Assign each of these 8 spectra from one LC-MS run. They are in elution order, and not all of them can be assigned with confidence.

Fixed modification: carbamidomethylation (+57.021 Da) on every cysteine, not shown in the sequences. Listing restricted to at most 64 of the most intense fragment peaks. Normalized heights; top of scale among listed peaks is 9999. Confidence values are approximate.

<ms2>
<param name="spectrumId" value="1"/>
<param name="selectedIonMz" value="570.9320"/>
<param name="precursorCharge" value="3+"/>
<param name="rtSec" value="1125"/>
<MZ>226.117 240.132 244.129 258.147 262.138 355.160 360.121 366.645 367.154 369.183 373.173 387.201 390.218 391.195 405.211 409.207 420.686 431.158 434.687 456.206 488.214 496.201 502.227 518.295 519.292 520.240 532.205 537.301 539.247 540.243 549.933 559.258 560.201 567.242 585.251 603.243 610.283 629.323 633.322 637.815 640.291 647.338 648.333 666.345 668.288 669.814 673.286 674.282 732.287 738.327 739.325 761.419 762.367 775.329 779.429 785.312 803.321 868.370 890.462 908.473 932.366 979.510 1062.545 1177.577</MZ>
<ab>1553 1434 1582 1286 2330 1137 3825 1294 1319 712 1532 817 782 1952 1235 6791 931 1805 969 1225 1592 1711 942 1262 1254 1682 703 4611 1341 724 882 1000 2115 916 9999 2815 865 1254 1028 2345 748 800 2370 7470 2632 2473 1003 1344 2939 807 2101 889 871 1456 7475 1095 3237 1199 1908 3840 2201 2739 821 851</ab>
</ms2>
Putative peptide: none found

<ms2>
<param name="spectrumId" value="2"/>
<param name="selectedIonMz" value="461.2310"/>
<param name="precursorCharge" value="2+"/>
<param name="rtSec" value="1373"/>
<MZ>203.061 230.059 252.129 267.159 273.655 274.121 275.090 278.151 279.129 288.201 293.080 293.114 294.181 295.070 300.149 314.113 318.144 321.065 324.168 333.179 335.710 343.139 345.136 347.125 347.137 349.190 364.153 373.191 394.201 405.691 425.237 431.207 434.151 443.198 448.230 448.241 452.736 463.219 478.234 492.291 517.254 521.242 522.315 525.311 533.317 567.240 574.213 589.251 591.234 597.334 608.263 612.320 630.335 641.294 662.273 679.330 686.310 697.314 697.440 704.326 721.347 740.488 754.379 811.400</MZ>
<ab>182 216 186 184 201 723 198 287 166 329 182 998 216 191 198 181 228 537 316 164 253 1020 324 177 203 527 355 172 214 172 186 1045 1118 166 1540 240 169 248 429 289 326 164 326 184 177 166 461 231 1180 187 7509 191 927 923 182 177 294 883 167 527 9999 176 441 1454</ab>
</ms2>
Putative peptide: SILCCLR [0.75]
Ions assigned: 274.121 is int LC, 288.201 is y2, 431.207 is y3-NH3, 434.151 is int LCC, 448.230 is y3, 591.234 is y4-NH3, 608.263 is y4, 704.326 is y5-NH3, 721.347 is y5

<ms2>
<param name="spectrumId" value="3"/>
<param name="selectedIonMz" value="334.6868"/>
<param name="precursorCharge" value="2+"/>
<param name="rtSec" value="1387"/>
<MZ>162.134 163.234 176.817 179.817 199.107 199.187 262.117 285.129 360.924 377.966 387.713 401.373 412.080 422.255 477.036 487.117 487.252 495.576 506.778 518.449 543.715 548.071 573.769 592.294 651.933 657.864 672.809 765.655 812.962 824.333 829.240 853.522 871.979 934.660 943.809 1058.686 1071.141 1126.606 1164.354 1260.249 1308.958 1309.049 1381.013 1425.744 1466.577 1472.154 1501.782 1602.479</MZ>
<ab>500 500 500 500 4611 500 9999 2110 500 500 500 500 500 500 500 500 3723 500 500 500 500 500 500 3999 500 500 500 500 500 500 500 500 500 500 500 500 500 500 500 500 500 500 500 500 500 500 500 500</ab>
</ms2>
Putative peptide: no confident match

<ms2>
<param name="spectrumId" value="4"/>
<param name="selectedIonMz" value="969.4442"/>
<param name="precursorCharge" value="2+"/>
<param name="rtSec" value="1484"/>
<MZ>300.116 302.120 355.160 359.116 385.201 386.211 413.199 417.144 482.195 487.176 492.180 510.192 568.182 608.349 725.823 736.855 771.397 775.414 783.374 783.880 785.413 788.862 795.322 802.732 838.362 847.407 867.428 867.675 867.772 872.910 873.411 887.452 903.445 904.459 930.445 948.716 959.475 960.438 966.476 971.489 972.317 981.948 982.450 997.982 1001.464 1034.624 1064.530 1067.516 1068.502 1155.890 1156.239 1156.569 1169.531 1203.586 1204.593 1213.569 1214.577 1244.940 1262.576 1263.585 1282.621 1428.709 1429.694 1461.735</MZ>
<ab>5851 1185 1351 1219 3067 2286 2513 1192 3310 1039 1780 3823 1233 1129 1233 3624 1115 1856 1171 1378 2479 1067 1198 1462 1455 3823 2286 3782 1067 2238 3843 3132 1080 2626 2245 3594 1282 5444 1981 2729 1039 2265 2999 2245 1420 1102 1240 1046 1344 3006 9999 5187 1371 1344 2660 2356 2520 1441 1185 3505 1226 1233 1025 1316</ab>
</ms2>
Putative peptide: not identified

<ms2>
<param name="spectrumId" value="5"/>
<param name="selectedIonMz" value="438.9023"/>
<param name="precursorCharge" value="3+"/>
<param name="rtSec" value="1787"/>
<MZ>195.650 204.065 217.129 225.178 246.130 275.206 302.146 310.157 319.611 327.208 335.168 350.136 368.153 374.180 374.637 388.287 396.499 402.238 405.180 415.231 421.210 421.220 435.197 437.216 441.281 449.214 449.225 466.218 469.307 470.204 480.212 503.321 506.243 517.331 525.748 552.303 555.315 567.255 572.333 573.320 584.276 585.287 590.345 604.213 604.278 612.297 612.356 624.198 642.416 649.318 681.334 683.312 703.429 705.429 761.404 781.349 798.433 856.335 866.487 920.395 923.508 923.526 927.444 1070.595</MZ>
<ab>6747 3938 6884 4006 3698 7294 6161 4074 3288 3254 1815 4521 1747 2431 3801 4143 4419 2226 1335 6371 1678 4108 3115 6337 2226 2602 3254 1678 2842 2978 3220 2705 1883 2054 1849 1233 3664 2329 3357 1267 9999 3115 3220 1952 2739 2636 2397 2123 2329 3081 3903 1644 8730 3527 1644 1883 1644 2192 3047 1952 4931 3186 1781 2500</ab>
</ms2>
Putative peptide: unidentified

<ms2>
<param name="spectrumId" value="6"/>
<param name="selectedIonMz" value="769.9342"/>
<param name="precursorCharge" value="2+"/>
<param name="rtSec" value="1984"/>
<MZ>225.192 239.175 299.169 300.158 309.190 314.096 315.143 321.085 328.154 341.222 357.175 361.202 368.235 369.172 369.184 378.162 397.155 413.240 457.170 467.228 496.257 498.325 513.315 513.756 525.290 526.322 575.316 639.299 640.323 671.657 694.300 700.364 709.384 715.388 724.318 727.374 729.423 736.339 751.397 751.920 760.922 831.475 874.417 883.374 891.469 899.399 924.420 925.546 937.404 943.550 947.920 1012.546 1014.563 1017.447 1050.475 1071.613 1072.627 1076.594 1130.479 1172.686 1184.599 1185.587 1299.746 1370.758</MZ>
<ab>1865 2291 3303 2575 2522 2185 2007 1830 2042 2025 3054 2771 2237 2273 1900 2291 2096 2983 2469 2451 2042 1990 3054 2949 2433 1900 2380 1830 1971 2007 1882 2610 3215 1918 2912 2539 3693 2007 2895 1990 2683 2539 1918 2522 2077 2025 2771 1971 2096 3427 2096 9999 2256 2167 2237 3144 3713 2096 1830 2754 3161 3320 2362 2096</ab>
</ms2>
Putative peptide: APAEVQITAEQLLR [0.85]
Formula: C67H115N19O22
Intensity explained: 14%
Protein match: Crooked neck-like protein 1 (Crnkl1, P63154)
Protein positions: 22-35
Organism: Mus musculus
Order not shown by the fragments: A1-P2, A3-E4, A9-R14
Ions assigned: 369.172 is b4, 709.384 is b7, 729.423 is y6, 760.922 is precursor-H2O^2, 925.546 is y8-H2O, 943.550 is y8, 1071.613 is y9, 1370.758 is y12

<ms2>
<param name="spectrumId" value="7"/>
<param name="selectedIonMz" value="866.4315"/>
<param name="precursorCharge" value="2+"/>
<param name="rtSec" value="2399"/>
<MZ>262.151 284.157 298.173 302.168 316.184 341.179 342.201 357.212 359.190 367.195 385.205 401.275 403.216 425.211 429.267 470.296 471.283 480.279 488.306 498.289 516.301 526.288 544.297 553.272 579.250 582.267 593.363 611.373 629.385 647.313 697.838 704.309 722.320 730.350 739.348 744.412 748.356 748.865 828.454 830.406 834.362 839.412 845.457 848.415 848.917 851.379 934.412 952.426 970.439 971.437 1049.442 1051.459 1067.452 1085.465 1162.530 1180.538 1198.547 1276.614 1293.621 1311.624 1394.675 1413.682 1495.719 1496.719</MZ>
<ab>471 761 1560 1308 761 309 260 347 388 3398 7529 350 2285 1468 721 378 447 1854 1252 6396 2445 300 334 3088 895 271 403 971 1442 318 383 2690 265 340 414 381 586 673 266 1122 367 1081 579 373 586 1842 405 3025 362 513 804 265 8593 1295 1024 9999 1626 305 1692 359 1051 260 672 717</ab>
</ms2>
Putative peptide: no confident match

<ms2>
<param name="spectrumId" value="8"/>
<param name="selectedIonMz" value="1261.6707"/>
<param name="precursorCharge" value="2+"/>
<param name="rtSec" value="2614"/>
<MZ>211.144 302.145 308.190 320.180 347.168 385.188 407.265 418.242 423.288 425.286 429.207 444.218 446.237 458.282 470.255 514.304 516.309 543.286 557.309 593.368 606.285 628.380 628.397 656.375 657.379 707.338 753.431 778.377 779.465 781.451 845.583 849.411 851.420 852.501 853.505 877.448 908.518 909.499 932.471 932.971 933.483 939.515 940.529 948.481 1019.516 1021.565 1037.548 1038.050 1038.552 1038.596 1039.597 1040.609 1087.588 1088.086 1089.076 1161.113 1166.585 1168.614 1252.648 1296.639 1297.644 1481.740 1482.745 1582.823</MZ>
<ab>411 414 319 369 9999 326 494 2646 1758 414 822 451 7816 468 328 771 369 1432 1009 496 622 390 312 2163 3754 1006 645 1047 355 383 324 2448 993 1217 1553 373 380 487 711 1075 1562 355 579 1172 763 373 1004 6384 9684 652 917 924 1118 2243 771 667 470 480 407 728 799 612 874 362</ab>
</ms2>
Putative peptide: no reliable match
Some peaks fit a peptide that may have been co-isolated: AQFVPLPVSVSVEFAVAATDCIAK (2+, m/z 1260.16): 347.168 is b3, 446.237 is b4, 656.375 is b6, 707.338 is y6, 753.431 is b7, 778.377 is y7, 849.411 is y8, 852.501 is b8, 948.481 is y9, 1019.516 is y10, 1038.596 is b10, 1166.585 is y11

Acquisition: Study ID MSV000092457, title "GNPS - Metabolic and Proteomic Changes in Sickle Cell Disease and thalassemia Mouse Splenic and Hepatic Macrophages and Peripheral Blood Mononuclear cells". The sample was taken from Mus musculus. The study asks how macrophage metabolism and proteome are reprogrammed in two mouse models of beta-globin disorders: Berkeley sickle cell mice (Berk-ss) and beta-thalassemia mice (Hbbth3/+). Both are compared with background C57BL6/J mice. Spleen macrophages, liver macrophages and peripheral blood mononuclear cells were profiled by metabolomics and proteomics. The sample: material: spleen macrophages; health: beta-thalassemia; genotype: Hbbth3/+ (heterozygous beta1/beta2 globin deletion). Cleavage enzyme: trypsin. The experiment used timsTOF Pro 2 as its mass spectrometer.